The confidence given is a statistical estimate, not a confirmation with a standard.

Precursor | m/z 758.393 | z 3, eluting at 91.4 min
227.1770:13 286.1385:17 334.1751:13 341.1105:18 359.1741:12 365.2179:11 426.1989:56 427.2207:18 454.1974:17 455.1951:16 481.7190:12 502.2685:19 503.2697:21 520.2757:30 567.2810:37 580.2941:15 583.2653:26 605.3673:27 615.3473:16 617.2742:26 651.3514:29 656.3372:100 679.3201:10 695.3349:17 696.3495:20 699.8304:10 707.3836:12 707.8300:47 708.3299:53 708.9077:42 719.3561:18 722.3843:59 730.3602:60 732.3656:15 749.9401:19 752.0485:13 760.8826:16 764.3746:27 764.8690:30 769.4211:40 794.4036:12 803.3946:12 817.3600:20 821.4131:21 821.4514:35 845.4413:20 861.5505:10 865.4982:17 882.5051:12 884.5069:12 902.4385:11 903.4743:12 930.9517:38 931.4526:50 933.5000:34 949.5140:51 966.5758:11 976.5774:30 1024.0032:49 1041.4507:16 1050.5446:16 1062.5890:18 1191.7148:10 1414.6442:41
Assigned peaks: [(708.3299, "y11++ iso1"), (931.4526, "y15++ iso1"), (1024.0032, "y17++"), (707.8300, "y11++"), (1414.6442, "y11+"), (930.9517, "y15++"), (764.3746, "y12++"), (817.3600, "y6+"), (615.3473, "b6-H2O+"), (1041.4507, "y8+"), (227.1770, "b2+"), (365.2179, "y3+"), (902.4385, "y14++")]
Best candidate: ILSVGYILPYLSHYC[Carbamidomethyl]EAFK
Match probability: 0.90
Modified residues: carbamidomethylation on C15
Molecular formula: C109H161N23O28S
Matched intensity: 24%
Bonds covered: 8 of 18
Observed mass: 2272.157 Da

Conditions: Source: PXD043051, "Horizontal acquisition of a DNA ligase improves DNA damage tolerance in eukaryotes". The sample comes from Adineta vaga. Experimental condition: material: whole animal soluble protein extract. The peptides come from proteins digested with trypsin. Measurements were performed with timsTOF Pro as the instrument.